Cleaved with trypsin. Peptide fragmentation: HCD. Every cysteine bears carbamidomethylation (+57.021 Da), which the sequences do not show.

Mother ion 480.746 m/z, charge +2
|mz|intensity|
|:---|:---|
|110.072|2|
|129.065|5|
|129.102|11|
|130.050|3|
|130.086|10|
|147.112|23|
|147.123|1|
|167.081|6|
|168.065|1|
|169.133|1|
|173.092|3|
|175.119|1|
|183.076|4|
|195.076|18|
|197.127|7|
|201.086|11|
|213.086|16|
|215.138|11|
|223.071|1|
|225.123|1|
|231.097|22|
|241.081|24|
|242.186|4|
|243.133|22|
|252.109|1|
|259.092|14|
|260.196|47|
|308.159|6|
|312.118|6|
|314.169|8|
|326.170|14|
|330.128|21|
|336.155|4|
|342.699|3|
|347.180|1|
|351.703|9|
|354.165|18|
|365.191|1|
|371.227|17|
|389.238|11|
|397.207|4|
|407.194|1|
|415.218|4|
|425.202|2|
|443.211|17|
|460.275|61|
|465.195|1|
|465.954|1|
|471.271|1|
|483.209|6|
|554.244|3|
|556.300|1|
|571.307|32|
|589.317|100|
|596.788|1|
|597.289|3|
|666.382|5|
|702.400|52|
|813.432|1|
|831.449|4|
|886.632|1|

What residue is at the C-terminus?
It is lysine (K).

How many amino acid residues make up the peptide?
Peptide length = 8 residues.

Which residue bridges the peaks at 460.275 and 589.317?
Gap of 129.042 observed, consistent with residue mass 129.043 for glutamate (E).

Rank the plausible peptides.
EEIEAQ(+0.98)IK (confidence 0.95)

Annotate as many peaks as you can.
147.112 [y1+], 260.196 [y2+], 389.238 [y3+], 460.275 [y4+], 589.317 [y5+], 702.400 [y6+], 351.703 [y6++], 831.449 [y7+], 259.092 [b2+], 129.102 [y1-H2O+], 130.086 [y1-NH3+], 242.186 [y2-H2O+], 371.227 [y3-H2O+], 571.307 [y5-H2O+], 342.699 [y6-H2O++], 813.432 [y7-H2O+], 241.081 [b2-H2O+], 354.165 [b3-H2O+], 483.209 [b4-H2O+], 554.244 [b5-H2O+], 231.097 [a2+], 173.092 [int(EA-CO)], 183.076 [int(EA-H2O)], 201.086 [int(EA)], 215.138 [int(EI-CO)], 225.123 [int(EI-H2O)], 243.133 [int(EI)], 312.118 [int(EAQ(+0.98)-H2O)], 314.169 [int(IEA)], 330.128 [int(EAQ(+0.98))], 443.211 [int(EIEA)]

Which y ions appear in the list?
y1, y2, y3, y4, y5, y6 and y7.

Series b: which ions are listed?
b2.

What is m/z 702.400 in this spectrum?
The peak at m/z 702.400 belongs to y6+, i.e. the last 6 residues (IEAQIK), charge 1+.